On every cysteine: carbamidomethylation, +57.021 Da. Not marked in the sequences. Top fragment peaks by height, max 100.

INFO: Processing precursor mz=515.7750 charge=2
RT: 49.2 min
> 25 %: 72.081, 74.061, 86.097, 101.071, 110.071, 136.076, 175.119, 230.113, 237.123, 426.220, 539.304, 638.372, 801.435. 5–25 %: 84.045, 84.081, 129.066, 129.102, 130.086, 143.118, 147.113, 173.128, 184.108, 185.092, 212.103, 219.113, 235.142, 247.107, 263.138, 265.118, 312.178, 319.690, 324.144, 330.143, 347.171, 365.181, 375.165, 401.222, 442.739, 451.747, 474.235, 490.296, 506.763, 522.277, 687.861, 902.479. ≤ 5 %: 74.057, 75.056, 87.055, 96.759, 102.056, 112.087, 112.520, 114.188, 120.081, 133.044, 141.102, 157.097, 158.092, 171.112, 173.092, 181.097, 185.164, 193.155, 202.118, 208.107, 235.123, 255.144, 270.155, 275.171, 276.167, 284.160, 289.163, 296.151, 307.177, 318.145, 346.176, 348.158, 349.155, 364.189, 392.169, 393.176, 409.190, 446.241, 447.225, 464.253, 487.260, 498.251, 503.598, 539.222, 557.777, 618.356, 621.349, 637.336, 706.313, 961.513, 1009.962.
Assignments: y1 +R (175.12), y2 +H (312.18), y3 +N (426.22), y4 +I (539.30), y4++ (270.16), y5 +V (638.37), y5++ (319.69), y6 +Y (801.44), y6++ (401.22), y7 +T (902.48), y7++ (451.75), y8++ +A (487.26), b2 +GA (129.07), b3 +T (230.11), b4 +Y (393.18), y1-NH3 (158.09), y3-NH3 (409.19), y4-NH3 (522.28), y5-NH3 (621.35), y7-H2O++ (442.74), b3-H2O (212.10), b4-H2O (375.17), b5-H2O (474.24), a2 (101.07), a3 (202.12), a4 (365.18), int AT (173.09), int YV-CO (235.14), int TY-CO (237.12), int TY-H2O (247.11), int YV (263.14), int TY (265.12), int TYV-H2O (346.18), int TYV (364.19), imm V (72.08), imm T (74.06), imm L/I (86.10), imm N (87.06), imm H (110.07), imm R-NH3 (112.09), imm Y (136.08)
Peptide call: GATYVINHR
Estimated confidence: very strong
Theoretical neutral mass: 1029.5356 Da; Intensity explained: 75%; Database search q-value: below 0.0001; Neutral mass: 1029.535 Da; Residues the ladder does not order: none

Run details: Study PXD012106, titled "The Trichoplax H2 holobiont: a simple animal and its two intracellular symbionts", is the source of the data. Sample source (organism): Trichoplax sp. H2. The sample: material: whole animals. The peptides come from proteins digested with trypsin. The instrument was Q Exactive, and the fragmentation method was HCD.